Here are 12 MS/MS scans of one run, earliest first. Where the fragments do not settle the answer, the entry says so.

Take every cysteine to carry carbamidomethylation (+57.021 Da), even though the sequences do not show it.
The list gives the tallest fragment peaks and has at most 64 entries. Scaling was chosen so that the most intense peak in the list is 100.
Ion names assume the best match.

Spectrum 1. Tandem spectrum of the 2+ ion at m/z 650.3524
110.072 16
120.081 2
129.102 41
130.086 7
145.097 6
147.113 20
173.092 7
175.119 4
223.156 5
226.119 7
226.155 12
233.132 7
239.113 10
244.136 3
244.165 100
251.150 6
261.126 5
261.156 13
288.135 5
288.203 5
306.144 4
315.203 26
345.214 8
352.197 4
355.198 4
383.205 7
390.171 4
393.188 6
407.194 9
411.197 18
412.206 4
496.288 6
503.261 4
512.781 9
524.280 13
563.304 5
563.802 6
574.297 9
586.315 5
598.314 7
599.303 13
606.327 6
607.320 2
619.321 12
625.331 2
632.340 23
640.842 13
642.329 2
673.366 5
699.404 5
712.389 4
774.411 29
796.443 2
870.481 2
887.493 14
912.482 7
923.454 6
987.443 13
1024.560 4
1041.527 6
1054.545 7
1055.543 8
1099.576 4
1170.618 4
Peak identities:
  110.072 imm H
  129.102 y1-H2O
  130.086 y1-NH3
  145.097 a2
  147.113 y1
  173.092 b2
  261.156 y2
  352.197 internal THI
  383.205 a4
  393.188 b4-H2O
  411.197 b4
  496.288 a5
  503.261 y5
  512.781 y10 2+
  524.280 b5
  563.304 y11 2+
  563.802 y11 2+ 13C
  574.297 y6
  607.320 b6-H2O
  625.331 b6
  673.366 y7
  774.411 y8
  887.493 y9
  1024.560 y10
Candidates:
#1 TATHITVANGANK isolated at M+2	0.99
Backbone bonds with an ion: 9 of 12 | Observed mass: 1298.690 Da (M+2 peak) | Order not shown by the fragments: T1-A2, N9-A11

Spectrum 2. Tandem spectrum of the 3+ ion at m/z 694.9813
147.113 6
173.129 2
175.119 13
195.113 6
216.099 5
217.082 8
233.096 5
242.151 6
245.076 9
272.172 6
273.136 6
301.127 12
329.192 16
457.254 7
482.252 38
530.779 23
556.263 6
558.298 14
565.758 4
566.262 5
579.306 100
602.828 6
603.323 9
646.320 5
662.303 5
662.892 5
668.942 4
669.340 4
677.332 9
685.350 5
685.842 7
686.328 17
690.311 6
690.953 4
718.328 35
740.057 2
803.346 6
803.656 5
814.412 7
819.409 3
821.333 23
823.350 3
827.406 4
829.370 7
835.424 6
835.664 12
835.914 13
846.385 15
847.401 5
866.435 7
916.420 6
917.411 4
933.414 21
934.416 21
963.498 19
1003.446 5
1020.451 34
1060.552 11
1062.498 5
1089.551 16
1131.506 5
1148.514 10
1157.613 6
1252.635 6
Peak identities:
  175.119 y1
  217.082 a2
  245.076 b2
  272.172 y2
  329.192 y3
  457.254 y4
  558.298 y5
  565.758 y10-H2O 2+
  566.262 y10-H2O 2+ 13C
  718.328 y6
  803.346 y14-NH3 2+
  821.333 b7
  829.370 y7-NH3
  846.385 y7
  933.414 y8
  934.416 b8
  1020.451 y9
  1131.506 b10-H2O
  1148.514 y10
Candidates:
#1 DESKETMLQSSQCTQGPR isolated at M+1	0.99
Backbone bonds with an ion: 12 of 17 | Observed mass: 2081.922 Da (M+1 peak) | Order not shown by the fragments: D1-E2, S3-M7

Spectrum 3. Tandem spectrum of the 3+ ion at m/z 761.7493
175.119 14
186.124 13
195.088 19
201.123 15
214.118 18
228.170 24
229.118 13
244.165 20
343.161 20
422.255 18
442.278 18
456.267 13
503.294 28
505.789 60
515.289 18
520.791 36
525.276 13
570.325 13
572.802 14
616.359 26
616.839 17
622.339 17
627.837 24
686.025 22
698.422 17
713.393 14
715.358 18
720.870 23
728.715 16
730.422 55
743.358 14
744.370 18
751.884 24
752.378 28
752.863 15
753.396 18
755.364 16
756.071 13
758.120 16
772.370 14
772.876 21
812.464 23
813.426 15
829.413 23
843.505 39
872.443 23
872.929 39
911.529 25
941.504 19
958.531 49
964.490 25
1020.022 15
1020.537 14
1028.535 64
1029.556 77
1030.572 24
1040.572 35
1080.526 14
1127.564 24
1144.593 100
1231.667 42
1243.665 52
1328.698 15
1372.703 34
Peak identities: no ion series assigned
Candidates: no peptide assigned
Observed mass: 2282.226 Da

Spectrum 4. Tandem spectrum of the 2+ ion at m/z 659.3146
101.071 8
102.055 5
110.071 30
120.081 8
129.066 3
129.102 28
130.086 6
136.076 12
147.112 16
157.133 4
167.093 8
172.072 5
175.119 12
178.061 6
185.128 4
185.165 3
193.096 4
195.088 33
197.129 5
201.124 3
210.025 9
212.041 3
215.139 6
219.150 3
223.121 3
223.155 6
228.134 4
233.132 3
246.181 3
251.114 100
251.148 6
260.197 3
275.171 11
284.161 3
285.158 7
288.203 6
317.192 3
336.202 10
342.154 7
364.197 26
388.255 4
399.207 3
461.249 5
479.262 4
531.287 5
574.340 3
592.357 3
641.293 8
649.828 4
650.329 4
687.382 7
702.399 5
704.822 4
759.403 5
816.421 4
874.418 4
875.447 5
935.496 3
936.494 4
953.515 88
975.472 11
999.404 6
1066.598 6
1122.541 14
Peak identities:
  102.055 imm E
  110.071 imm H
  120.081 imm F
  167.093 a2
  175.119 y1
  195.088 b2
  288.203 y2
  342.154 b3
  531.287 y4
  759.403 y6
  874.418 y7
  975.472 y8
  1122.541 y9
Candidates:
#1 GHFTDLDNEIR isolated at M+1	0.99
Backbone bonds with an ion: 7 of 10 | Observed mass: 1316.615 Da (M+1 peak) | Order not shown by the fragments: G1-H2, L6-D7, N8-E9

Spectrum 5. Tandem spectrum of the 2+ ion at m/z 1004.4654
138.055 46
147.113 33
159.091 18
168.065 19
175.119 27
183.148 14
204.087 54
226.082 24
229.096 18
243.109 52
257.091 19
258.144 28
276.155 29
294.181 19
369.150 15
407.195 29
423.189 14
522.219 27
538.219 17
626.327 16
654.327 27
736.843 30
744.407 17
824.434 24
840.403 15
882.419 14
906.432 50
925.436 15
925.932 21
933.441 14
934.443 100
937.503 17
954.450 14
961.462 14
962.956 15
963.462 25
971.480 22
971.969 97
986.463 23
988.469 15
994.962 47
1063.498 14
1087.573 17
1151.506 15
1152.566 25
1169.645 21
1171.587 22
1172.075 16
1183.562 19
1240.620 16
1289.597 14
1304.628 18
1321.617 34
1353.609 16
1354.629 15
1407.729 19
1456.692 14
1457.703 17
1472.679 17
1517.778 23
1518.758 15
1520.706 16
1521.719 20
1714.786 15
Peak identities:
  147.113 y1
  226.082 b2-NH3
  243.109 b2
  294.181 y2
  369.150 b4-H2O
  882.419 y16 2+
  925.436 b10-H2O
  994.962 precursor-NH3 2+
  1063.498 y8
  1183.562 b12-NH3
  1304.628 y11
  1520.706 y13
  1521.719 y13 13C
Candidates:
#1 NQSGVSEGALKEFSM[+15.9949]MFK isolated at M+2	0.40
#2 NQSGVSEGALKEFSMM[+15.9949]FK isolated at M+2	0.35
Too few site-determining ions to place the modification firmly.
Observed mass: 2006.916 Da (M+2 peak)

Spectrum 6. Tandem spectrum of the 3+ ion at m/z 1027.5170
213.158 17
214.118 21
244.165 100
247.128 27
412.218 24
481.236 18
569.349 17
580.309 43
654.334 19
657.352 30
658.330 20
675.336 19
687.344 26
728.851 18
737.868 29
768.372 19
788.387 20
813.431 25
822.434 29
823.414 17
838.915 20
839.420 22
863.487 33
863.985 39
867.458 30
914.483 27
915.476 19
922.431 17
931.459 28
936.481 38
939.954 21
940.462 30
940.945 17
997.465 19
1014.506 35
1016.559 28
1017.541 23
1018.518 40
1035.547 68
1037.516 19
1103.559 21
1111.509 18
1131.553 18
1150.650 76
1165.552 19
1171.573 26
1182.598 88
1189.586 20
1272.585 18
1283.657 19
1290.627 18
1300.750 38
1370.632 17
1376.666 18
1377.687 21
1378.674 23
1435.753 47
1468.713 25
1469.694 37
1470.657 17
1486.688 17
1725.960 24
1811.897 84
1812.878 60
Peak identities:
  213.158 b2
  247.128 y2
  412.218 internal PTNV
  481.236 internal PAPTN
  580.309 internal PAPTNV
  687.344 b13-H2O 2+
  737.868 b14-H2O 2+
  788.387 b15-H2O 2+
  813.431 b7
  838.915 b16-H2O 2+
  839.420 b16-NH3 2+
  914.483 b8
  939.954 b18-H2O 2+
  940.462 b18-NH3 2+
  997.465 y9-NH3
  1014.506 y9
  1165.552 y11-NH3
  1171.573 b11-H2O
  1182.598 y11
  1189.586 b11
  1283.657 y12
  1290.627 b12
  1468.713 y14-NH3
Candidates:
#1 LVEKVEDTSTSTTTTTTTPAPTNVLENVE isolated at M+2	0.90
Backbone bonds with an ion: 9 of 28 | Observed mass: 3079.529 Da (M+2 peak) | Order not shown by the fragments: L1-V2, E3-D7, S9-S11, P19-A20, P21-N27, V28-E29

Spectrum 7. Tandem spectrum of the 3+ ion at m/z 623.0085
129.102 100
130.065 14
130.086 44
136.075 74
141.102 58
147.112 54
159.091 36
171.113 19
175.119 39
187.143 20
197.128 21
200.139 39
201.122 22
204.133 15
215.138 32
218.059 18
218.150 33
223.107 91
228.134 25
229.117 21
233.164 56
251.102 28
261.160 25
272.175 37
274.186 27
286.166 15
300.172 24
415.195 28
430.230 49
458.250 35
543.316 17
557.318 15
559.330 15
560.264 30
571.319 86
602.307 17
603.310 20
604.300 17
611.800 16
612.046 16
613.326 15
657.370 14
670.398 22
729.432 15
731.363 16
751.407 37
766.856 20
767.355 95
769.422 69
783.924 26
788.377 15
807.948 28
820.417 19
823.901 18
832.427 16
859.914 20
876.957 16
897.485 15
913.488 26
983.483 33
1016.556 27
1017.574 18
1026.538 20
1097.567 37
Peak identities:
  159.091 imm W
  175.119 y1
  272.175 a2
  274.186 y2
  286.166 y5 2+
  300.172 b2
  415.195 b3
  571.319 y5
  613.326 y11 2+
  751.407 y7-H2O
  769.422 y7
  783.924 y14 2+
  876.957 y15 2+
  897.485 y8
  1026.538 y9
  1097.567 y10
Candidates:
#1 IWDLLKAEQPTPAEVR isolated at M+1	0.99
Backbone bonds with an ion: 11 of 15 | Observed mass: 1866.004 Da (M+1 peak) | Order not shown by the fragments: P10-T11, P12-E14

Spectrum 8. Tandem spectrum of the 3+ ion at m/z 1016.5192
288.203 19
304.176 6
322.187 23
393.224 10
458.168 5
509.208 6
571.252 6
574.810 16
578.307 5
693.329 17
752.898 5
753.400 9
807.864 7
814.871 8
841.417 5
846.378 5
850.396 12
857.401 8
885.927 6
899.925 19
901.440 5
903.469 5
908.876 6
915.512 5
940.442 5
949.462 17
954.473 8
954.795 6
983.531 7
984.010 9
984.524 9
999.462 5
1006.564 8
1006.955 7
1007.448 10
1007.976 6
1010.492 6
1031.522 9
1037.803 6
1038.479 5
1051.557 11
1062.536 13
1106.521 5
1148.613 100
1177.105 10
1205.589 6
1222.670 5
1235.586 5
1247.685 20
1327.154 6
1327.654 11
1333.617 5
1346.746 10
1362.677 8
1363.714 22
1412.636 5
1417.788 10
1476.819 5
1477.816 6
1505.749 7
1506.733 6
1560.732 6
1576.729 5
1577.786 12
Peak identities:
  304.176 b3-H2O
  322.187 b3
  393.224 b4
  574.810 y10 2+
  578.307 b6
  693.329 b7
  814.871 b14 2+
  841.417 y7
  850.396 b15 2+
  899.925 b16 2+
  903.469 b9
  940.442 b17-H2O 2+
  949.462 b17 2+
  954.473 y25 3+
  1031.522 b10
  1051.557 y9
  1148.613 y10
  1177.105 y20 2+
  1247.685 y11
  1327.154 y23 2+
  1327.654 y23 2+ 13C
  1346.746 y12
  1362.677 b25 2+
  1417.788 y13
Candidates:
#1 AIHAGQDPLQWNHCAVVPPIVMSTTFR isolated at M+2	0.99
Backbone bonds with an ion: 14 of 26 | Observed mass: 3046.536 Da (M+2 peak) | Order not shown by the fragments: A1-I2, G5-Q6, P8-L9, W11-C14, P19-I20, V21-T25, F26-R27

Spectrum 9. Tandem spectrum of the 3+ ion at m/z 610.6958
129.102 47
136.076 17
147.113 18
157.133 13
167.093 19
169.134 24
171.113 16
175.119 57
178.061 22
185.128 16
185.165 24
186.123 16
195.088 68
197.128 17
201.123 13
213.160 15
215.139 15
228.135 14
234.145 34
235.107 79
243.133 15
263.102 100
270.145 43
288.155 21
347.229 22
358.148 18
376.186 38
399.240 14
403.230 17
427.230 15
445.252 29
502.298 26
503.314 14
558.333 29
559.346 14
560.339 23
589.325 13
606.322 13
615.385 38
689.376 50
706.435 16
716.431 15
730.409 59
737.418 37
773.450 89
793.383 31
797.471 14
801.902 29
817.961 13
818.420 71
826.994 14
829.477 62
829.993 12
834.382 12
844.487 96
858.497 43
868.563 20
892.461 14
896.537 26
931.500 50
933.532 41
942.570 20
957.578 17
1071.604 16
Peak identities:
  129.102 y1-H2O
  147.113 y1
  171.113 b2
  215.139 y4-NH3 2+
  234.145 y2
  347.229 y3
  399.240 b7 2+
  503.314 y5
  737.418 y7
  773.450 y14 2+
  797.471 b7
  829.993 y15 2+
  858.497 y16 2+
  896.537 b8
  933.532 y9
Candidates:
#1 LGLLRPM[+15.9949]VPVSFGVLSK isolated at M+1	0.98
Backbone bonds with an ion: 10 of 16 | Observed mass: 1829.066 Da (M+1 peak) | Order not shown by the fragments: L4-M7, P9-V10, S11-F12, G13-V14

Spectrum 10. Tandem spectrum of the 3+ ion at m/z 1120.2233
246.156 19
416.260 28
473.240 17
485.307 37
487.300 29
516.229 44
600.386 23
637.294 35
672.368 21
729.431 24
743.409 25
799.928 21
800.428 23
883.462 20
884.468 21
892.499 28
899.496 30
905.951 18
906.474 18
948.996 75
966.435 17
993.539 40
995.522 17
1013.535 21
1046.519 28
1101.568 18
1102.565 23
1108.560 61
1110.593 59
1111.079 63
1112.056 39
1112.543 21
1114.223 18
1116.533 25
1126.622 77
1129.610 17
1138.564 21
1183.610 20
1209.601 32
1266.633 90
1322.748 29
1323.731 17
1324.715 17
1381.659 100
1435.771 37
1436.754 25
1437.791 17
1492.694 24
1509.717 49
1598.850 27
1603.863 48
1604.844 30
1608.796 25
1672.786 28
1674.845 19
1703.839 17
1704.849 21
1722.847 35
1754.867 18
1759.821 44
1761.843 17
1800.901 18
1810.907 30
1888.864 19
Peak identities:
  246.156 y2
  416.260 y4
  473.240 internal PVFE
  487.300 y5
  600.386 y6
  672.368 b6
  729.431 y7
  743.409 b7
  799.928 b15 2+
  800.428 b8
  892.499 y8
  899.496 b9
  993.539 y9
  995.522 b10-H2O
  1013.535 b10
  1046.519 b19 2+
  1108.560 y10
  1114.223 precursor-NH3 3+
  1116.533 y20 2+
  1126.622 b11
  1209.601 y11
  1266.633 y12
  1322.748 b13
  1381.659 y13
  1492.694 y14-NH3
  1509.717 y14
  1598.850 b15
  1672.786 y15
  1759.821 y16
  1888.864 y17
Candidates:
#1 SKKDNVAGVNLPVFESYQDGTDTYELAGLAR isolated at M+1	0.99
Backbone bonds with an ion: 22 of 30 | Observed mass: 3357.648 Da (M+1 peak) | Order not shown by the fragments: S1-V6, P12-V13, G28-L29, A30-R31

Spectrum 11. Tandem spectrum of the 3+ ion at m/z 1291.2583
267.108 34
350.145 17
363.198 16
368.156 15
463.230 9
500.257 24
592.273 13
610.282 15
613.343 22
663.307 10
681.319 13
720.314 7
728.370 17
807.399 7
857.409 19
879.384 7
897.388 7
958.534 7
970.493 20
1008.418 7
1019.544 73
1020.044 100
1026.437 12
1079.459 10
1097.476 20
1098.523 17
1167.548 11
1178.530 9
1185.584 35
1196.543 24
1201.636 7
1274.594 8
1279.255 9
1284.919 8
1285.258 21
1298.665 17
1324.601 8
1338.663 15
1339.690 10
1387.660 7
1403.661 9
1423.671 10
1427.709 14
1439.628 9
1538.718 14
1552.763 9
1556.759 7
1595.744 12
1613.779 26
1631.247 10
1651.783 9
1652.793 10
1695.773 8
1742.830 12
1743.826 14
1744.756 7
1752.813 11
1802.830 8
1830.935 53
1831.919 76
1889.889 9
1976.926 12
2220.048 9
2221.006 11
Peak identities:
  267.108 b2
  350.145 b3-H2O
  363.198 y3
  368.156 b3
  463.230 b4-H2O
  500.257 y4
  592.273 b5-H2O
  610.282 b5
  613.343 y5
  663.307 b6-H2O
  681.319 b6
  720.314 b13 2+
  728.370 y6
  807.399 y14 2+
  857.409 y7
  879.384 b8-H2O
  897.388 b8
  970.493 y8
  1008.418 b9-H2O
  1026.437 b9
  1079.459 b10-H2O
  1097.476 b10
  1178.530 b11-H2O
  1185.584 y10
  1196.543 b11
  1284.919 precursor-H2O 3+
  1285.258 precursor-NH3 3+
  1298.665 y11
  1324.601 b12
  1387.660 y24 2+
  1427.709 y12
  1439.628 b13
  1556.759 y13
  1595.744 y28 2+
  1613.779 y14
  1631.247 y29 2+
  1651.783 b15
  1652.793 b15 13C
  1695.773 y30 2+
  1742.830 y15
  1743.826 y31-NH3 2+
  1802.830 y32 2+
  1889.889 y16
  1976.926 y17
Candidates:
#1 EHTLEASEEAVQDVLNESFEGEELSQLEDLHTSR isolated at M+1	0.70
#2 EHTLEASEEAVQDVLN[+0.9840]ESFEGEELSQLEDLHTSR	0.25
The 1 Da shift has two readings: isotope or deamidation.
Observed mass: 3870.753 Da (M+1 peak)

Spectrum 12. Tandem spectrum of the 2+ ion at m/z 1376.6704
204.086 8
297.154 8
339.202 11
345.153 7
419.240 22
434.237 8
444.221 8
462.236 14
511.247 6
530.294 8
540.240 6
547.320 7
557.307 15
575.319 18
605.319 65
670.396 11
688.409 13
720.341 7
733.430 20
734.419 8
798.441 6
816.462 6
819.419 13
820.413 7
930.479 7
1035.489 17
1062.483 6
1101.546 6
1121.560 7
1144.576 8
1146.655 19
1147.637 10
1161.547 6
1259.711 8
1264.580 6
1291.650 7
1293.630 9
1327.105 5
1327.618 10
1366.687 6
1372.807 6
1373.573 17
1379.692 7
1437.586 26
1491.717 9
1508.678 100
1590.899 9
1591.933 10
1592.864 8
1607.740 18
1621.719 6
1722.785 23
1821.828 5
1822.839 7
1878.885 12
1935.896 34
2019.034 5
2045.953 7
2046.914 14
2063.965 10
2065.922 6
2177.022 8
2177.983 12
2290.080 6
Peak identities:
  345.153 b4-H2O
  419.240 y3
  434.237 a5
  444.221 b5-H2O
  462.236 b5
  547.320 a6
  557.307 b6-H2O
  575.319 b6
  605.319 y4
  670.396 b7-H2O
  688.409 b7
  720.341 y5
  798.441 b8-H2O
  816.462 b8
  819.419 y6
  1035.489 y8
  1264.580 y10
  1508.678 y12
  1607.740 y13
  1722.785 y14
  1821.828 y15
  1822.839 y15 13C
  1878.885 y16
  1935.896 y17
  2045.953 y18-H2O
  2046.914 y18-NH3
  2063.965 y18
  2177.022 y19
  2290.080 y20
Candidates:
#1 AGSFVLLQGGVDVPFNDTDVDWPFR isolated at M+1	0.99
Backbone bonds with an ion: 15 of 24 | Observed mass: 2751.326 Da (M+1 peak) | Order not shown by the fragments: A1-V5, P14-F15, N16-D17, T18-D19, P23-R25

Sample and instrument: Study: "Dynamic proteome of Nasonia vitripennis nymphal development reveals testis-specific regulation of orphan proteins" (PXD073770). Taxon: Nasonia vitripennis. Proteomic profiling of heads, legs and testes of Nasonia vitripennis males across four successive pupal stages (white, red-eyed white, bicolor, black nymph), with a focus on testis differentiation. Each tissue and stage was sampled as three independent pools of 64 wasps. Proteins were digested with trypsin. Acquisition instrument: Q Exactive HF.